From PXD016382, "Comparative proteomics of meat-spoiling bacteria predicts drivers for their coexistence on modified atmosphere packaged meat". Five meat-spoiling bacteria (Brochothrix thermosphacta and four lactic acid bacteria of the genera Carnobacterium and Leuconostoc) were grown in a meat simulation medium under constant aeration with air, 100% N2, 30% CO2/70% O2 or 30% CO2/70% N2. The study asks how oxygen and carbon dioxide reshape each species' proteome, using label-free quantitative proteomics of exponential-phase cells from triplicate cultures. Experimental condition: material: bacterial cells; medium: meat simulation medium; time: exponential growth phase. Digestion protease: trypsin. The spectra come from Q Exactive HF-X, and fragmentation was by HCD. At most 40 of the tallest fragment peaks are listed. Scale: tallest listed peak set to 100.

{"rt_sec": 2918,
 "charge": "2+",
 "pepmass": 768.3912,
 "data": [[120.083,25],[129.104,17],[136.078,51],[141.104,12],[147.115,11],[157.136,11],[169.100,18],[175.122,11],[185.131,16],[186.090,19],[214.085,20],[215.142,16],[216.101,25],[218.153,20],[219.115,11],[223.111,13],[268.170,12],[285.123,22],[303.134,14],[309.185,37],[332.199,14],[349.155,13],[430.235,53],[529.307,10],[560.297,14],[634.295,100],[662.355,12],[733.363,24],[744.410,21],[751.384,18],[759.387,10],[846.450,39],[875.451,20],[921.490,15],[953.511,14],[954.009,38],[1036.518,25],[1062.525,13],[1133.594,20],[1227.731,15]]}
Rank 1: ANYNNILVPMDGSK, very likely
Formula: C66H106N18O22S
Intensity explained: 33%
Bond coverage: 6 of 13
Taxon: Leuconostoc gelidum
Specificity: one end was not made by the enzyme
Stretches of unproven order: A1-N2, N4-I6, P9-S13
Peak assignments:
- y1, 147.115
- y6, 634.295
- y7, 733.363
- y8, 846.450
- b2, 186.090
- b3, 349.155
- y1-H2O, 129.104
- prec-H2O++, 759.387
- Y immonium, 136.078